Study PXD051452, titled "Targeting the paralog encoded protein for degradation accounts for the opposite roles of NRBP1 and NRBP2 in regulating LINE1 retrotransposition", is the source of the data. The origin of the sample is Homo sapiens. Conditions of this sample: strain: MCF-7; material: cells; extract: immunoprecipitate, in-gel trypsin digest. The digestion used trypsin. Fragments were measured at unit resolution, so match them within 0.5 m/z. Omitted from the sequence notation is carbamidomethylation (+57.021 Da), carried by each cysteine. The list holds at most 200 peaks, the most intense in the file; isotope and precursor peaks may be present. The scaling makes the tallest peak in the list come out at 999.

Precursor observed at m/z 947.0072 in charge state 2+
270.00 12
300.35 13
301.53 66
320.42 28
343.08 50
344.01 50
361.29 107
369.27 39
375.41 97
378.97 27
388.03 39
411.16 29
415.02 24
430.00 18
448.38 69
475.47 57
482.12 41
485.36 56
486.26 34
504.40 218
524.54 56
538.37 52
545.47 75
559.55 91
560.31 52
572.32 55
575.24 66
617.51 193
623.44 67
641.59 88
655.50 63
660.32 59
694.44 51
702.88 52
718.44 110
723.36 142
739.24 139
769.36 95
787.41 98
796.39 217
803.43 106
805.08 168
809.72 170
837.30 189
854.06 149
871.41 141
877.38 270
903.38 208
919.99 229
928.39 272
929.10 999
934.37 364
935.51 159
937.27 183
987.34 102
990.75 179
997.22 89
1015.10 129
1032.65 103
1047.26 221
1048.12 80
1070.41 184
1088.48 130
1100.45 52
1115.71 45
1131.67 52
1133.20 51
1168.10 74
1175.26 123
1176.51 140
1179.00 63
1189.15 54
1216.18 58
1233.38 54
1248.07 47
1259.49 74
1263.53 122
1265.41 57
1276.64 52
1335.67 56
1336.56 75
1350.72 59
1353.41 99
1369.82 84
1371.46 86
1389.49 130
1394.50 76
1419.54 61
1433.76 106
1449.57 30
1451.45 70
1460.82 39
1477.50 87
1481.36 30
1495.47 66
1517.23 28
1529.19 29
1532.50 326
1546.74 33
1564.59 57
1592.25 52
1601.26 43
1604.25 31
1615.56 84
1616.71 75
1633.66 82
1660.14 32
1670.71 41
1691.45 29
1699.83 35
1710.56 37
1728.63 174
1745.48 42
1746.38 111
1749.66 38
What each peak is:
361.29  y3 +TLK
504.40  y4 +E[Methyl]
617.51  y5 +L
718.44  y6 +T
934.37  y8 +ES
1047.26  y9 +L
1176.51  y10 +E
1263.53  y11 +S
1350.72  y12 +S
1564.59  y14 +LT
1088.48  b10
1175.26  b11 +S
1276.64  b12 +T
1389.49  b13 +L
1532.50  b14 +E[Methyl]
1633.66  b15 +T
343.08  y3-H2O
344.01  y3-NH3
787.41  y7-H2O
1546.74  y14-H2O
1070.41  b10-H2O
1259.49  b12-NH3
1371.46  b13-H2O
1615.56  b15-H2O
1728.63  b16-H2O
935.51  y8 isotope
1048.12  y9 isotope
ID: TVQLTSSELESTLE[Methyl]TLK - strong
Mods: methylation on E14
Molecular formula: C81H141N19O32
Precursor mass error: +0.4 ppm
Explained intensity: 31%
Protein: Leucine-rich PPR motif-containing protein, mitochondrial (LRPPRC, P42704)
Residues: 656-672
Organism: Homo sapiens
Neutral mass: 1892.000 Da
Order taken from the database: T1-Q3, L4-T5, L16-K17